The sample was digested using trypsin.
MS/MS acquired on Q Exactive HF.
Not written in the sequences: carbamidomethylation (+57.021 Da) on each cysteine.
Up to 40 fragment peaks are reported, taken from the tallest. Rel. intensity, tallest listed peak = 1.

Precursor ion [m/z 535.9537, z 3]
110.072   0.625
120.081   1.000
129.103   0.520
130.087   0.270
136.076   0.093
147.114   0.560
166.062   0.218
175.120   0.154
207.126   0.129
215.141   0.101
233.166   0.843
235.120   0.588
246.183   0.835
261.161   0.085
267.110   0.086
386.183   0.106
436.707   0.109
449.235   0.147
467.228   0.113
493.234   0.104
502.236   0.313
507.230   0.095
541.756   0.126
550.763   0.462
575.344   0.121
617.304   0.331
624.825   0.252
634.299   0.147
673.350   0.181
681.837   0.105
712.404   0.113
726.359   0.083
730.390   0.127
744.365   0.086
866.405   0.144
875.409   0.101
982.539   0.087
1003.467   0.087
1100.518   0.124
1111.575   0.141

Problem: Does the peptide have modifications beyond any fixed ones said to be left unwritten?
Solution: No reportable modification.

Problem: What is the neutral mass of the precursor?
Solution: A neutral mass of 1604.839 Da follows from (m/z − 1.00728) × 3.

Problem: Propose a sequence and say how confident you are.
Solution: FIPHENGVHTIDVK
Probability correct: 99%

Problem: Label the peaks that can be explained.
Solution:
* 110.072 = imm H
* 120.081 = imm F
* 129.103 = y1-H2O
* 130.087 = y1-NH3
* 147.114 = y1
* 207.126 = internal PH-CO
* 215.141 = internal TI
* 233.166 = a2
* 235.120 = internal PH
* 246.183 = y2
* 261.161 = b2
* 267.110 = internal HE
* 449.235 = y12^3
* 467.228 = internal HTID
* 575.344 = y5
* 624.825 = y11^2
* 634.299 = internal PHENGV
* 673.350 = y12^2
* 712.404 = y6
* 982.539 = y9
* 1111.575 = y10